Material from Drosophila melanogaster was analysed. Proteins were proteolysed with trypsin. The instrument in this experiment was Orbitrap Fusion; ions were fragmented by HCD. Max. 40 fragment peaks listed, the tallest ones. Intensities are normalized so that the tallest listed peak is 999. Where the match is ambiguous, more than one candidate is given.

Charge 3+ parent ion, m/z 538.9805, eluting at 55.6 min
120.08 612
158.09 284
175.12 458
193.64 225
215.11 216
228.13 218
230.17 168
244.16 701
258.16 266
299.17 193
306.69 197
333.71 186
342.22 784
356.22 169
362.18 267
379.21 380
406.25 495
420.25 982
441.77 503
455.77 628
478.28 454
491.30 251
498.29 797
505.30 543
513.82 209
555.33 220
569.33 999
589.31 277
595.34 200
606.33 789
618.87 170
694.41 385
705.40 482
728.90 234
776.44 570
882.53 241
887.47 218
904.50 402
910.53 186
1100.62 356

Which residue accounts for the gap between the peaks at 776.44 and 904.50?
Peak-to-peak difference 128.06; matches glutamine (Q), residue mass 128.06.

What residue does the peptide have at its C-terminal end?
R, arginine.

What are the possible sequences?
(tmt)-REPVQAVQVFGR [99%]

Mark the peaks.
* 175.12 = y1
* 379.21 = y3
* 478.28 = y4
* 606.33 = y5
* 705.40 = y6
* 776.44 = y7
* 904.50 = y8
* 1100.62 = y10
* 193.64 = b1^2
* 258.16 = b2^2
* 306.69 = b3^2
* 356.22 = b4^2
* 420.25 = b5^2
* 910.53 = b6
* 455.77 = b6^2
* 505.30 = b7^2
* 569.33 = b8^2
* 618.87 = b9^2
* 158.09 = y1-NH3
* 215.11 = y2-NH3
* 362.18 = y3-NH3
* 589.31 = y5-NH3
* 887.47 = y8-NH3
* 498.29 = b2-NH3
* 595.34 = b3-NH3
* 694.41 = b4-NH3
* 882.53 = a6
* 228.13 = int. VQ
* 299.17 = int. VQA
* 120.08 = F immonium
* 230.17 = intact tag

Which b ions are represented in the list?
b1, b2, b3, b4, b5, b6, b7, b8 and b9.